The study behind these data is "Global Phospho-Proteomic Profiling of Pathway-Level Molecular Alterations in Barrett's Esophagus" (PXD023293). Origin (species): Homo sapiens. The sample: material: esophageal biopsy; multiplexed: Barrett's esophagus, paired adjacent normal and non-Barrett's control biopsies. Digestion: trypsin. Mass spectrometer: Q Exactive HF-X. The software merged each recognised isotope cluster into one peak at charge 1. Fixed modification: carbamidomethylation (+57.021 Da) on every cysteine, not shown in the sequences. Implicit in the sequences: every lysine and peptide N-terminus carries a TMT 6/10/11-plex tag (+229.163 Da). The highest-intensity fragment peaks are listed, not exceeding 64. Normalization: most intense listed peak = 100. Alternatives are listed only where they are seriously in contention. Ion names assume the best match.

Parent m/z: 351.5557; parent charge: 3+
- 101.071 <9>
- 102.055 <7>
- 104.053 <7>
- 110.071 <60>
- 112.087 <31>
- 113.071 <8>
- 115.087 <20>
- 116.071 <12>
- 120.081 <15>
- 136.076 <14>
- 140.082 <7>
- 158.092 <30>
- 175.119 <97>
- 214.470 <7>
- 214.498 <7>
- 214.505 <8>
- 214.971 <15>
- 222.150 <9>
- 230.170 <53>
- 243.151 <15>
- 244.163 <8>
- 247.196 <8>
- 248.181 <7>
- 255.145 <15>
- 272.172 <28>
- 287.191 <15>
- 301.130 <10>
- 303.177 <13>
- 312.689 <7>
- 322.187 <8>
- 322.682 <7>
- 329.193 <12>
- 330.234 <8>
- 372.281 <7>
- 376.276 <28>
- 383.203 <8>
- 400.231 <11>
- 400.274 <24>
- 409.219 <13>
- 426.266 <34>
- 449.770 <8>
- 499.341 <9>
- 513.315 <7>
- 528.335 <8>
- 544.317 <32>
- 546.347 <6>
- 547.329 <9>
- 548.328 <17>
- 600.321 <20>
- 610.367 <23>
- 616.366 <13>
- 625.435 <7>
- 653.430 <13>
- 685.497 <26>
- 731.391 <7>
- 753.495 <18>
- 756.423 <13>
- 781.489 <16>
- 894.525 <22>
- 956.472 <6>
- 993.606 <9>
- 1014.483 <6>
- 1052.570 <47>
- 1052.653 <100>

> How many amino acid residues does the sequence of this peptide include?
Length: 7 residues.

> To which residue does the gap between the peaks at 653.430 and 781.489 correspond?
The residue matching the gap of 128.059 is glutamine (Q), residue mass 128.059.

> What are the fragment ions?
175.119 -> y1 +R, 272.172 -> y2 +P, 400.231 -> y3 +Q, 513.315 -> y4 +L, 610.367 -> y5 +P, 287.191 -> b1 +G, 222.150 -> b2 2+ +R, 653.430 -> b4 +PL, 781.489 -> b5 +Q, 158.092 -> y1-NH3, 255.145 -> y2-NH3, 383.203 -> y3-NH3, 426.266 -> b2-NH3, 625.435 -> a4, 753.495 -> a5, 1052.653 -> prec, 101.071 -> Imm-Q, 112.087 -> Imm-R-NH3, 230.170 -> tag ion

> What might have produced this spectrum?
GRPLQPR, firm

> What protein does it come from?
Peroxisomal leader peptide-processing protease (TYSND1, Q2T9J0), residues 123 to 129.

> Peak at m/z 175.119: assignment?
Assignment for m/z 175.119: y1, i.e. the last residue (R), charge 1+.